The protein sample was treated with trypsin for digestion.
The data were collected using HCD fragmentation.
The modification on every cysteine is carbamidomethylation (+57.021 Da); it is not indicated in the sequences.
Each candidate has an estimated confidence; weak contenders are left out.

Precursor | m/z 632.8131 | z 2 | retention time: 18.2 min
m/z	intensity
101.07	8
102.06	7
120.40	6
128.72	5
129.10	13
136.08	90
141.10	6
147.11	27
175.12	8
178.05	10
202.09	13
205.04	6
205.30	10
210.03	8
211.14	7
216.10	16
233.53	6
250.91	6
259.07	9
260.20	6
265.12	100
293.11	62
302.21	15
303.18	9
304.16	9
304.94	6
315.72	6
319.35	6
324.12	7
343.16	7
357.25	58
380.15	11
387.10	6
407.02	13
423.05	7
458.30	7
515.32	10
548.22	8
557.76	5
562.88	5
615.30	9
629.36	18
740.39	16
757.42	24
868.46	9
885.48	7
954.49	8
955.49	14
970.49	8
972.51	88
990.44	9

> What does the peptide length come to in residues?
11 residues in total.

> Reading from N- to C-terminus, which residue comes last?
Lysine, K.

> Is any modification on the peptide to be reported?
No modification to report.

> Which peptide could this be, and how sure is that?
YESQQNGTPLK (0.99)

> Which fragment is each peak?
101.07 -> imm Q, 102.06 -> imm E, 129.10 -> y1-H2O, 136.08 -> imm Y, 147.11 -> y1, 211.14 -> int PL, 216.10 -> int SQ, 260.20 -> y2, 265.12 -> a2, 293.11 -> b2, 357.25 -> y3, 380.15 -> b3, 458.30 -> y4, 515.32 -> y5, 629.36 -> y6, 740.39 -> y7-NH3, 757.42 -> y7, 868.46 -> y8-NH3, 885.48 -> y8, 954.49 -> y9-H2O, 955.49 -> y9-NH3, 972.51 -> y9

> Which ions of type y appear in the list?
y1, y2, y3, y4, y5, y6, y7, y8 and y9.